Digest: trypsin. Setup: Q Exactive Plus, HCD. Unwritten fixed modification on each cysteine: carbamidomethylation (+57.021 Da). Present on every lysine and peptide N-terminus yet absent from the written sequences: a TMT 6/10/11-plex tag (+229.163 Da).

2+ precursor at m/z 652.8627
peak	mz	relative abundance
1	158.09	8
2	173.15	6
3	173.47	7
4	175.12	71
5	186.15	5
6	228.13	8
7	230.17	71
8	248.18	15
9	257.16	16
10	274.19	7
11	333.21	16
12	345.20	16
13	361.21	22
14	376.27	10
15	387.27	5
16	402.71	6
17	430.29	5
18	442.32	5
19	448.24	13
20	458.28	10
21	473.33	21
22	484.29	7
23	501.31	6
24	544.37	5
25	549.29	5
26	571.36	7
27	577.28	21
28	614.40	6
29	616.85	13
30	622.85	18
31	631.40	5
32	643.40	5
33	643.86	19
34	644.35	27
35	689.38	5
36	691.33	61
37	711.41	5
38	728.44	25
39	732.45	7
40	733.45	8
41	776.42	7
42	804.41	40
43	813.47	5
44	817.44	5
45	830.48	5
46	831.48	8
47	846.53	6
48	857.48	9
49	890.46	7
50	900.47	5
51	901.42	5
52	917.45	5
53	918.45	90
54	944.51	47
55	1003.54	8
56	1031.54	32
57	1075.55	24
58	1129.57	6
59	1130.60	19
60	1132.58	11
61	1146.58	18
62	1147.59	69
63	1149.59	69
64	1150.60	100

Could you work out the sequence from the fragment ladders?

Neutral mass 1303.711 Da (precursor m/z 652.8627, 2+).

y fragments, read from the C-terminus, starting with one water and one proton (19.018):
y1 175.12: +156.10 = R
y2 274.19: +99.07 = V
y3 387.27: +113.08 = L/I
y4 501.31: +114.04 = N
y5 614.40: +113.09 = L/I
y6 728.44: +114.04 = N
y7 857.48: +129.04 = E
y8 944.51: +87.03 = S
MH+ exceeds the last y ion by 360.21, corresponding to M with the terminal +229.16

b ladder, read from the N-terminal end, beginning with a proton (1.007):
b1 361.21: +360.20 = M with the terminal +229.16
b2 448.24: +87.03 = S
b3 577.28: +129.04 = E
b4 691.33: +114.05 = N
b5 804.41: +113.08 = L/I
b6 918.45: +114.04 = N
b7 1031.54: +113.09 = L/I
b8 1130.60: +99.06 = V
From the final b ion to the full peptide (MH+, water subtracted): 156.11 = R

The matched peptide is MSENLNIVR, calculated mass 1303.712 Da. The masses do not tell L from I, so that choice is not read from the ladders.

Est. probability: 0.99
Marked peaks: 175.12 (y1) | 274.19 (y2) | 387.27 (y3) | 501.31 (y4) | 614.40 (y5) | 728.44 (y6) | 857.48 (y7) | 944.51 (y8) | 361.21 (b1) | 448.24 (b2) | 577.28 (b3) | 691.33 (b4) | 804.41 (b5) | 918.45 (b6) | 1031.54 (b7) | 1130.60 (b8) | 158.09 (y1-NH3) | 257.16 (y2-NH3) | 484.29 (y4-NH3) | 711.41 (y6-NH3) | 901.42 (b6-NH3) | 333.21 (a1) | 549.29 (a3) | 776.42 (a5) | 890.46 (a6) | 1003.54 (a7) | 643.86 (p-H2O++) | 644.35 (p-NH3++) | 228.13 (internal-NL) | 230.17 (tag ion)